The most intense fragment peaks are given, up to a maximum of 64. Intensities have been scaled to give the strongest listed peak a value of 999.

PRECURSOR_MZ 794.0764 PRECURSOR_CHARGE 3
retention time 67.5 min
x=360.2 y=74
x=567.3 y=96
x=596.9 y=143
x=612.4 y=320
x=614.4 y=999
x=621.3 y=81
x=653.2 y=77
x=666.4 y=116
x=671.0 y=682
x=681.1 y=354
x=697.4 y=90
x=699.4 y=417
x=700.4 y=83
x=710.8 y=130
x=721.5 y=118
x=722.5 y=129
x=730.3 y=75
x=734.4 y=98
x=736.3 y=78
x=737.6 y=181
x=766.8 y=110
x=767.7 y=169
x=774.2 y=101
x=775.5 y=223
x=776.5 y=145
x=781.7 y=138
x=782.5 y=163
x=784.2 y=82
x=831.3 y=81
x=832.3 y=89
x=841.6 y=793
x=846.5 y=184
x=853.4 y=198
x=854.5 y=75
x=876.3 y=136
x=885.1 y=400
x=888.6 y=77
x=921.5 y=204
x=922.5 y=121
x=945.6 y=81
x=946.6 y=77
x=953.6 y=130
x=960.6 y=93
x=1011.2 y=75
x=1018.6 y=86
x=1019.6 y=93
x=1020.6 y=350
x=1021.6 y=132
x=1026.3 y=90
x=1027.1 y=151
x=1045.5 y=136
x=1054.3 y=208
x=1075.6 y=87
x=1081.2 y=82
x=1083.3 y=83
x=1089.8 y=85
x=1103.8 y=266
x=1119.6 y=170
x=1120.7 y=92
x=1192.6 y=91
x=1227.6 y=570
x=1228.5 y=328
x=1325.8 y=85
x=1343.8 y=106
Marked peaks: 841.6 = b14^2 | 699.4 = y6 | 885.1 = b15^2 | 612.4 = y5 | 1103.8 = b19^2 | 1054.3 = b18^2 | 846.5 = y7 | 767.7 = b13^2 | 596.9 = b10^2 | 1045.5 = b9 | 710.8 = b12^2 | 960.6 = y8 | 1192.6 = b10 | 832.3 = y14^2 or b14-H2O^2 | 1075.6 = y9 | 1089.8 = y18^2 | 700.4 = y6 isotope | 621.3 = b5 | 653.2 = b11^2
Suggested sequence: AMVYRPDIVM(ox)LDNFSPLQVR
Assignment confidence: very high, 98%
Elemental formula: C106H170N28O30S2
Precursor error: -0.2 ppm
Cleavages seen: 11 of 19

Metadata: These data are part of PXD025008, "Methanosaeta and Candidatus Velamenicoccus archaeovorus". Recorded for this sample: run type: fraction series; organism: Methanosaeta and Candidatus Velamenicoccus archaeovorus (enrichment culture); material: cells; medium: methanogenic medium with limonene as carbon source; extract: 10 000 S pellet (10kS cells); fraction: gel slice 01. Cleavage enzyme: trypsin. The measurements used LTQ Orbitrap Velos as the mass spectrometer and CID for fragmentation. The fragment scans are low resolution (about ±0.5 m/z).